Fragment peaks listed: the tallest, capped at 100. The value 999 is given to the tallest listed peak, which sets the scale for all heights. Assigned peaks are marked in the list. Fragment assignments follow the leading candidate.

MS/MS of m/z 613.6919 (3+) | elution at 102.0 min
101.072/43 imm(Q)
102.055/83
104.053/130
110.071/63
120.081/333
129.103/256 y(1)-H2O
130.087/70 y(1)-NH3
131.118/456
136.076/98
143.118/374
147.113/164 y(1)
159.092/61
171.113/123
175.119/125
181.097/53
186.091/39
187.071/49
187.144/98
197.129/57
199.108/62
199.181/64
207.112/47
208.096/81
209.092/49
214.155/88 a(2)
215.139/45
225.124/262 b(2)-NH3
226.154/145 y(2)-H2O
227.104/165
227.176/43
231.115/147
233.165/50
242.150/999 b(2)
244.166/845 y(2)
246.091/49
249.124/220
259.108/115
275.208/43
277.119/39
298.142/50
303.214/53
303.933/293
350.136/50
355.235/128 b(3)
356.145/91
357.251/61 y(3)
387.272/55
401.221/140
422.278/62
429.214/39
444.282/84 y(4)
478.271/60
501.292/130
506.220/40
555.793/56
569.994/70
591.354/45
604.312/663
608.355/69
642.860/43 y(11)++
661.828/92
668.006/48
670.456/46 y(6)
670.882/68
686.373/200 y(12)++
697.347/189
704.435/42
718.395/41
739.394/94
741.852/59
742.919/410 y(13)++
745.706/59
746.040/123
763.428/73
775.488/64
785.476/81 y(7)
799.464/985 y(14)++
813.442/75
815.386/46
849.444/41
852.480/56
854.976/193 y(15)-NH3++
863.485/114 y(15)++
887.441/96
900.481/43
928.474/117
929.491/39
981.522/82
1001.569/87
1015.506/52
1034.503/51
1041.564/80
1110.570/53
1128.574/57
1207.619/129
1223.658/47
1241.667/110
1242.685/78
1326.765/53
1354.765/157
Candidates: {"LQILSLRDN[Deamidated]DLISLPK": 0.95}
Mods: deamidation on N9
Monoisotopic mass: 1838.0513 Da
Precursor mass error: +1.4 ppm
Intensity explained: 40%
Bonds covered: 11 of 15
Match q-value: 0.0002
Protein match: Ras suppressor protein 1 (Rsu1, Q01730)
Protein positions: 159-174
Organism: Mus musculus
Measured neutral mass: 1838.054 Da
Stretches of unproven order: L6-N9

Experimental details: The sample comes from Mus musculus. Experimental condition: genotype: wild type; health: healthy. Digestion of the proteins employed trypsin. Fragmentation: HCD; instrument: Q Exactive HF-X.